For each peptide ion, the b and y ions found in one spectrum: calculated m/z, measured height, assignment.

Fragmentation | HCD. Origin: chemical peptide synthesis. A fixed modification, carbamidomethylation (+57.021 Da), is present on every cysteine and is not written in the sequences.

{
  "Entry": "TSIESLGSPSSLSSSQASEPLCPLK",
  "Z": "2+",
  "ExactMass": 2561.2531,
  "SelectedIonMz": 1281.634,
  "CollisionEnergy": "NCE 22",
  "peak_list": [[357.250, 48, "y3"], [431.214, 9, "b4"], [517.280, 22, "y4"], [518.246, 9, "b5"], [631.330, 17, "b6"], [688.351, 9, "b7"], [727.417, 100, "y6"], [775.383, 39, "b8"], [856.460, 13, "y7"], [894.446, 9, "y17^2"], [943.492, 22, "y8"], [959.468, 4, "b10"], [966.473, 9, "y19^2"], [1014.529, 17, "y9"], [1023.015, 13, "y20^2"], [1066.531, 26, "y21^2"], [1131.052, 13, "y22^2"], [1142.587, 13, "y10"], [1159.584, 13, "b12"], [1187.594, 9, "y23^2"], [1229.620, 13, "y11"], [1246.616, 9, "b13"], [1316.651, 17, "y12"], [1403.683, 39, "y13"], [1516.768, 9, "y14"], [1603.800, 9, "y15"], [1619.776, 9, "b17"], [1787.884, 65, "y17"], [1835.850, 17, "b19"], [1874.916, 13, "y18"], [1931.938, 26, "y19"], [1932.903, 17, "b20"]]
}

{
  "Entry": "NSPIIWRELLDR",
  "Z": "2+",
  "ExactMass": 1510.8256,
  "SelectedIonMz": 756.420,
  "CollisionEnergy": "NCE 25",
  "peak_list": [[175.119, 100, "y1"], [202.082, 4, "b2"], [290.146, 3, "y2"], [403.230, 3, "y3"], [412.219, 4, "b4"], [516.314, 12, "y4"], [525.303, 5, "b5"], [550.814, 4, "y8^2"], [645.357, 4, "y5"], [655.883, 12, "y10^2"], [699.399, 7, "y11^2"], [867.484, 2, "b7"], [996.526, 10, "b8"], [1109.610, 3, "b9"], [1222.694, 3, "b10"], [1337.721, 66, "b11"]]
}

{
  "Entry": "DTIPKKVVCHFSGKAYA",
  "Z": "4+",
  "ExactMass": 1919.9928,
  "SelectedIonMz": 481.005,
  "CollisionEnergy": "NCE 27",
  "peak_list": [[217.082, 16, "b2"], [253.118, 4, "y2"], [330.166, 1, "b3"], [372.190, 4, "y7^2"], [393.550, 3, "b10^3"], [413.538, 3, "y11^3"], [440.719, 2, "y8^2"], [452.250, 8, "y4"], [456.236, 3, "y12^3"], [471.583, 3, "b12^3"], [498.934, 3, "y13^3"], [509.272, 6, "y5"], [520.735, 5, "y9^2"], [531.285, 100, "y14^3"], [533.289, 2, "b14^3"], [556.968, 2, "b15^3"], [568.980, 41, "y15^3"], [570.269, 8, "y10^2"], [589.821, 14, "b10^2"], [596.304, 12, "y6"], [602.663, 6, "y16^3"], [611.322, 4, "b16^3"], [619.803, 5, "y11^2"], [683.409, 2, "b6"], [683.850, 9, "y12^2"], [743.372, 4, "y7"], [747.898, 3, "y13^2"], [796.424, 5, "y14^2"]]
}

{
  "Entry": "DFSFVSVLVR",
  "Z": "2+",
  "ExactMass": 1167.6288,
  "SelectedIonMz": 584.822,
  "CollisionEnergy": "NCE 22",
  "peak_list": [[175.119, 8, "y1"], [263.103, 49, "b2"], [274.187, 11, "y2"], [350.135, 28, "b3"], [387.271, 15, "y3"], [410.258, 2, "y7^2"], [453.774, 10, "y8^2"], [486.340, 15, "y4"], [497.203, 15, "b4"], [527.308, 3, "y9^2"], [573.372, 92, "y5"], [596.271, 20, "b5"], [672.440, 75, "y6"], [683.304, 3, "b6"], [782.372, 1, "b7"], [819.509, 44, "y7"], [895.456, 3, "b8"], [906.541, 100, "y8"], [994.524, 2, "b9"]]
}

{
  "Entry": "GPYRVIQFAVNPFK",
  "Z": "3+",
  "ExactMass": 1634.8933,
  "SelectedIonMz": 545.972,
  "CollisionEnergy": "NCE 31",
  "peak_list": [[147.113, 17, "y1"], [155.081, 17, "b2"], [237.627, 9, "b4^2"], [287.161, 16, "b5^2"], [294.181, 13, "y2"], [343.703, 18, "b6^2"], [391.234, 100, "y3"], [407.732, 14, "b7^2"], [474.246, 34, "b4"], [481.266, 11, "b8^2"], [505.277, 69, "y4"], [516.785, 10, "b9^2"], [573.314, 46, "b5"], [604.345, 72, "y5"], [659.885, 8, "y11^2"], [675.382, 79, "y6"], [686.398, 62, "b6"], [741.417, 46, "y12^2"], [814.457, 60, "b7"], [822.451, 100, "y7"], [950.509, 17, "y8"], [961.525, 12, "b8"]]
}

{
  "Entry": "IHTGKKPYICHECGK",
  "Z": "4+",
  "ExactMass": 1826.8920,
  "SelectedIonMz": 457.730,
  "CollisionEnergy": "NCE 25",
  "peak_list": [[147.113, 2, "y1"], [204.134, 2, "y2"], [251.150, 38, "b2"], [269.161, 2, "b5^2"], [315.637, 2, "y5^2"], [333.208, 13, "b6^2"], [352.198, 5, "b3"], [364.165, 7, "y3"], [388.504, 36, "y9^3"], [395.652, 3, "y6^2"], [431.202, 9, "y10^3"], [445.905, 4, "b11^3"], [452.194, 4, "y7^2"], [473.901, 2, "y11^3"], [488.919, 2, "b12^3"], [492.908, 8, "y12^3"], [493.208, 8, "y4"], [526.590, 100, "y13^3"], [533.726, 7, "y8^2"], [537.314, 5, "b5"], [561.269, 4, "b14^3"], [572.277, 49, "y14^3"], [582.252, 71, "y9^2"], [630.266, 5, "y5"], [646.300, 6, "y10^2"], [665.409, 5, "b6"], [738.858, 2, "y12^2"], [789.382, 2, "y13^2"], [790.297, 5, "y6"], [903.381, 4, "y7"]]
}